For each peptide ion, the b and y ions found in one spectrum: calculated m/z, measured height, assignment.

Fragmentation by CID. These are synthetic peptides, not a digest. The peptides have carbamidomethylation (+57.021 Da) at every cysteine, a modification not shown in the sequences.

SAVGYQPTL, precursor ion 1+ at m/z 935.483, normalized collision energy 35
315.166 2 b4
330.202 10 y3
458.261 15 y4
478.230 18 b5
606.288 100 b6
621.324 2 y5
678.346 8 y6
703.341 5 b7
777.414 39 y7
804.389 19 b8

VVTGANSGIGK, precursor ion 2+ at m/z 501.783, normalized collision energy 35
199.144 25 b2
204.134 5 y2
300.192 7 b3
317.218 1 y3
357.213 1 b4
374.240 2 y4
402.714 44 y9++
428.250 3 b5
452.248 3 y10++
461.272 2 y5
542.293 1 b6
575.315 6 y6
646.352 5 y7
703.373 17 y8
799.431 5 b9
804.421 100 y9
856.452 1 b10
903.489 1 y10

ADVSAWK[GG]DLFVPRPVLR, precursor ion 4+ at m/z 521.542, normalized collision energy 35
187.071 3 b2
279.520 9 y7+++
286.140 3 b3
328.543 1 y8+++
366.238 1 y9+++
369.243 14 y6++
373.172 2 b4
418.777 9 y7++
436.717 3 b7++
444.209 4 b5
484.324 2 y4
485.293 20 y11+++
492.311 63 y8++
494.230 4 b8++
547.319 20 y12+++
548.853 11 y9++
550.772 7 b9++
570.998 20 y13+++
600.009 69 y14+++
606.367 19 y10++
630.288 5 b6
633.032 100 y15+++
671.374 18 y16+++
673.841 1 b11++
727.436 2 y11++
987.453 1 b8

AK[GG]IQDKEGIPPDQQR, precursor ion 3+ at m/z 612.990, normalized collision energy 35
322.162 3 y5++
370.688 100 y6++
427.266 2 b3
431.236 2 y3
464.248 1 b7++
492.759 2 b8++
520.262 2 y9++
546.263 3 y4
549.301 55 b9++
555.325 4 b4
584.309 4 y10++
597.828 9 b10++
643.316 13 y5
670.352 1 b5
703.867 1 b12++
705.852 1 y12++
740.369 47 y6
762.394 3 y13++
984.511 1 b8
1097.595 28 b9

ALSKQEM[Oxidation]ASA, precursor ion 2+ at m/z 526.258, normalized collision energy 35
177.087 9 y2
185.128 6 b2
248.124 5 y3
272.160 2 b3
329.182 3 b6++
390.681 2 y7++
395.159 6 y4
400.255 5 b4
402.700 3 b7++
434.197 6 y8++
438.218 8 b8++
481.734 100 b9++
490.740 20 y9++
652.261 5 y6
657.357 6 b6
780.356 3 y7
804.392 12 b7
867.388 23 y8
875.429 16 b8

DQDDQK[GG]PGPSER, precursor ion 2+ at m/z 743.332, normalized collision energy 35
244.093 2 b2
359.120 2 b3
474.147 3 b4
488.246 4 y4
506.762 2 y8++
545.268 3 y5
564.276 3 y9++
602.205 7 b5
621.789 4 y10++
642.321 100 y6
685.818 14 y11++
844.343 33 b6
884.458 8 y7
941.396 2 b7
998.417 1 b8
1012.517 5 y8
1127.544 2 y9
1242.571 2 y10
1311.545 1 b11

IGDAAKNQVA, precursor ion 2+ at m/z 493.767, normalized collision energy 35
171.113 2 b2
189.123 4 y2
286.140 6 b3
317.182 4 y3
335.680 15 b7++
357.177 9 b4
399.709 45 b8++
408.714 3 y8++
428.214 24 b5
431.225 4 y4
437.225 3 y9++
449.243 100 b9++
556.309 4 b6
559.320 12 y5
630.357 14 y6
670.352 9 b7
701.394 7 y7
798.410 28 b8
816.421 7 y8
873.442 5 y9
897.479 1 b9